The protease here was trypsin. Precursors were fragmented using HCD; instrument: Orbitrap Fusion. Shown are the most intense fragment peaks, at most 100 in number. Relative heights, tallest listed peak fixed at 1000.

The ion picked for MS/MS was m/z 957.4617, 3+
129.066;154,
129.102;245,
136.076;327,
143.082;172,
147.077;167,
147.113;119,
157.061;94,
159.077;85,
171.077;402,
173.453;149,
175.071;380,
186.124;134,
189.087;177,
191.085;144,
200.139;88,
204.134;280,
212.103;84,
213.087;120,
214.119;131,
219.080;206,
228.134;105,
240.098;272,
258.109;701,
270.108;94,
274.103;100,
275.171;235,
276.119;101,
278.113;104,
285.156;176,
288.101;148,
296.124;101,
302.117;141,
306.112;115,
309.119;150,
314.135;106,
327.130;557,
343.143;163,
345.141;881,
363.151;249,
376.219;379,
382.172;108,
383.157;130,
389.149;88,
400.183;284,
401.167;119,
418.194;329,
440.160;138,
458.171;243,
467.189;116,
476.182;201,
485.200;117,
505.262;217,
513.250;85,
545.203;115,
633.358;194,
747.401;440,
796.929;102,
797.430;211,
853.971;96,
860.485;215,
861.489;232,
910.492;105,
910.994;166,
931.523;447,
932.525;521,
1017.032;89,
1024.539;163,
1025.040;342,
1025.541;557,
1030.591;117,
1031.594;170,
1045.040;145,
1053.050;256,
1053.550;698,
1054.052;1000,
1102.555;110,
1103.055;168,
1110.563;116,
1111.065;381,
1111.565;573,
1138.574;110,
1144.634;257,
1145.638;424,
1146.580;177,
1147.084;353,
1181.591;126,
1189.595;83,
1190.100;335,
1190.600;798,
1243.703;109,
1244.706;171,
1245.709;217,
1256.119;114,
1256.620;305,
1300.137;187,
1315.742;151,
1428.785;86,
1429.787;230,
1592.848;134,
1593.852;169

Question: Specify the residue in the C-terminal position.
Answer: K, lysine.

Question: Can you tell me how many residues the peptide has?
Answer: 28 residues.

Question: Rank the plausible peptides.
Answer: SSTSMSADGPMNLYNAVNVAINKETAGK
Assignment confidence: 99%
Other possibilities: -

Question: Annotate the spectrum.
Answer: 345.141 (b4-H2O+), 258.109 (b3-H2O+), 932.525 (y9+ 13C), 931.523 (y9+), 747.401 (y7+), 175.071 (b2+), 376.219 (y4+), 136.076 (Imm-Y), 204.134 (y2+), 1144.634 (y11+), 363.151 (b4+), 129.102 (y1-H2O+), 275.171 (y3+), 861.489 (y8+ 13C), 505.262 (y5+), 860.485 (y8+), 476.182 (b5-H2O+), 633.358 (y6+), 285.156 (int(NAV)), 147.077 (a2+), 343.143 (int(PMN)), 288.101 (int(SMS-H2O)), 186.124 (y2-H2O+), 147.113 (y1+), 1030.591 (y10+), 306.112 (int(SMS)), 1243.703 (y12+), 276.119 (b3+), 274.103 (int(SAD)), 270.108 (int(DGP)), 157.061 (b2-H2O+), 1428.785 (y14+)

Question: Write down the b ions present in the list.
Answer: b2, b3 and b4.

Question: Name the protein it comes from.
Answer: L-asparagine amidohydrolase (ansA, A0AA86AQI4, Sulfurospirillum multivorans), residues 139 to 166.

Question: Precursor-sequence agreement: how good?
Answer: Using the theoretical m/z of 957.4601, one obtains an error of +1.6 ppm.